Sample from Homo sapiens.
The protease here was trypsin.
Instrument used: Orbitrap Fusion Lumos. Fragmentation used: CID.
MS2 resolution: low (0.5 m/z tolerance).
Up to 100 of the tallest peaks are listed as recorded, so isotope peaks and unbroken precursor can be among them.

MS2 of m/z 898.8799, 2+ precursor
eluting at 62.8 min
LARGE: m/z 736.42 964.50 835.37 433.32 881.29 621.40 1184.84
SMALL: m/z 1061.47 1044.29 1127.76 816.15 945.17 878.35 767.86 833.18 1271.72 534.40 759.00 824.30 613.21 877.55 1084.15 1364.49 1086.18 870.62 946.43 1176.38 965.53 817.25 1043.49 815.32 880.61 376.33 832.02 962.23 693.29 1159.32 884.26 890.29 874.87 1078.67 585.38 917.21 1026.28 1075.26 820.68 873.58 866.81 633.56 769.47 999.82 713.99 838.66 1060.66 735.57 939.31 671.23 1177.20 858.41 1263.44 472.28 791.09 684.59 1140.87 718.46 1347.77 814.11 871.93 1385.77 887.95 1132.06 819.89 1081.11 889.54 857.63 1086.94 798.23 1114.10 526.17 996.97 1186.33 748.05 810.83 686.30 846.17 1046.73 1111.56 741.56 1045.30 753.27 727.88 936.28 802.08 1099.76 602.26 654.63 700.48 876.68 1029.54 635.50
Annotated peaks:
- y5, 736.42
- y7, 964.50
- y6, 835.37
- y2, 433.32
- y4, 621.40
- y9, 1184.84
- b9, 1061.47
- b9-17, 1044.29
- y8, 1127.76
- b7-17, 816.15
- y12(2+), 767.86
- b7, 833.18
- y10, 1271.72
- y3, 534.40
- y12-18(2+), 759.00
- y13(2+), 824.30
- b5, 613.21
- b12, 1364.49
- y7-18, 946.43
- b10, 1176.38
- y7 iso1, 965.53
- b7-17 iso1, 817.25
- y1, 376.33
- b8, 962.23
- b10-17, 1159.32
- b10 iso1, 1177.20
- b11, 1263.44
- y5-18, 718.46
- y11, 1385.77
- b4, 526.17
- b9-17 iso1, 1045.30
Potential peptides:
  C[Methylthio]IC[Methylthio]NSGYEVDSTGK[TMT6plex] (0.99)
Elemental formula: C69[13C]4H118N17[15N]O26S4 | Calculated mass: 1795.7452 Da | Intensity explained: 58% | From protein: Fibrillin-1 (FBN1, P35555) | Taxon: Homo sapiens | Measured neutral mass: 1795.745 Da | Order not shown by the fragments: none